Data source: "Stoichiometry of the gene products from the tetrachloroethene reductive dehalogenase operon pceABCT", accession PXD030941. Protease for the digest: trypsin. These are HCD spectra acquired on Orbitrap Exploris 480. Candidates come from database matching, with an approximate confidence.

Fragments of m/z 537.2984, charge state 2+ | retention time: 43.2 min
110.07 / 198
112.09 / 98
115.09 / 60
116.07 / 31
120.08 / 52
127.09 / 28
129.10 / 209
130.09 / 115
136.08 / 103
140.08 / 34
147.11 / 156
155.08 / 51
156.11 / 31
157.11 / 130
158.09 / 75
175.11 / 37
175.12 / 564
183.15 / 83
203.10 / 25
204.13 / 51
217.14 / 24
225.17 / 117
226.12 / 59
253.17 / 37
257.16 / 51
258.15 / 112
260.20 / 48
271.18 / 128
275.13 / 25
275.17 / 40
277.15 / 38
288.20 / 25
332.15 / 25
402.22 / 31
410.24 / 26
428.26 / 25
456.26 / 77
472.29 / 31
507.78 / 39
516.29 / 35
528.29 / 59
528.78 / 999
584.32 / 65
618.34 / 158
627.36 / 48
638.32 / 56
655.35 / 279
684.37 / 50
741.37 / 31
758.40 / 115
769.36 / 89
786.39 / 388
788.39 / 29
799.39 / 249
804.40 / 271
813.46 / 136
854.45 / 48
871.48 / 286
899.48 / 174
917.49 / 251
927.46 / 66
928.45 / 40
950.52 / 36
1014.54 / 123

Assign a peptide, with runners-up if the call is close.
RIGEGAAMIR 0.99

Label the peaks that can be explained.
175.12 → y1
288.20 → y2
618.34 → y6
804.40 → y8
917.49 → y9
456.26 → b4
584.32 → b6
655.35 → b7
786.39 → b8
899.48 → b9
157.11 → y1-H2O
158.09 → y1-NH3
271.18 → y2-NH3
402.22 → y3-NH3
253.17 → b2-NH3
638.32 → b7-NH3
769.36 → b8-NH3
428.26 → a4
627.36 → a7
758.40 → a8
871.48 → a9
528.29 → parent-H2O++
528.78 → parent-NH3++
112.09 → immonium R-NH3